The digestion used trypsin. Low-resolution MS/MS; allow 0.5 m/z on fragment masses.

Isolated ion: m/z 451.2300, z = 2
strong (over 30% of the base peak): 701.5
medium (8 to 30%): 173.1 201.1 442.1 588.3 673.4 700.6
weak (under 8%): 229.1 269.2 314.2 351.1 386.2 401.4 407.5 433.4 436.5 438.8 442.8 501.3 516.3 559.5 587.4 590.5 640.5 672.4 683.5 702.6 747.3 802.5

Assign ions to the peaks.
| m/z | ion |
|---|---|
| 173.1 | a_2 |
| 201.1 | b_2 |
| 314.2 | b_3 |
| 351.1 | y_6^2 |
| 386.2 | y_3 |
| 401.4 | b_4 |
| 442.1 | parent-H2O^2 |
| 501.3 | y_4 |
| 516.3 | b_5 |
| 587.4 | b_6 |
| 588.3 | y_5 |
| 701.5 | y_6 |
| 702.6 | y_6 isotope |

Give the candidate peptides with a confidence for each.
- SILSDAC[Carbamidomethyl]K[Label:13C(6)15N(2)], 0.99

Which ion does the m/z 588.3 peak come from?
The annotation at m/z 588.3 is y_5, which stands for the last 5 residues (SDACK), charge 1+.